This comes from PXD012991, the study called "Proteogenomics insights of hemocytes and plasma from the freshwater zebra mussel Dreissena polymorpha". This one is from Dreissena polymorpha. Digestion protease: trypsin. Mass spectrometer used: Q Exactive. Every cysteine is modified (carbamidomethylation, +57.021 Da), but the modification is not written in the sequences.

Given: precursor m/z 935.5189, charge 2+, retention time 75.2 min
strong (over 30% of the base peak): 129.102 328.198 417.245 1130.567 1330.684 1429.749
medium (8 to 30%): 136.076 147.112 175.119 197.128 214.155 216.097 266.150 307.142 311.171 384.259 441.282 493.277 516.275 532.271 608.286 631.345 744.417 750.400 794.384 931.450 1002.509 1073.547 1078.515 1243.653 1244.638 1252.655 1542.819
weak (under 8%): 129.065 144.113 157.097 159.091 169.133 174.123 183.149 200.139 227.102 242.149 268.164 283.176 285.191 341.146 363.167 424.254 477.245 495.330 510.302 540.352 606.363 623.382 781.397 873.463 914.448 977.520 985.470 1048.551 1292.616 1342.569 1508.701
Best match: GVK(+43.01)LVSIGAEEIVDGNVK
Reliability: 0.90
Not ruled out: n/a
Molecular formula: C81H140N22O28; Calculated mass: 1869.0207 Da; Precursor mass error: +1.3 ppm; Backbone bonds with an ion: 14 of 17; Measured neutral mass: 1869.023 Da; Stretches of unproven order: G1-V2, G15-V17
Marked peaks: 1130.567: y11, 328.198: b3, 1330.684: y13, 129.102: a2, 417.245: y4, 1429.749: y14, 311.171: b3-NH3, 532.271: y5, 1243.653: y12, 631.345: y6, 441.282: b4, 1073.547: y10, 147.112: y1, 744.417: y7, 1542.819: y15, 1002.509: y9, 384.259: int. VK(+43.01)L, 129.065: int. GA, 424.254: b4-NH3, 242.149: int. IGA, 873.463: y8, 285.191: int. K(+43.01)L, 540.352: b5, 157.097: b2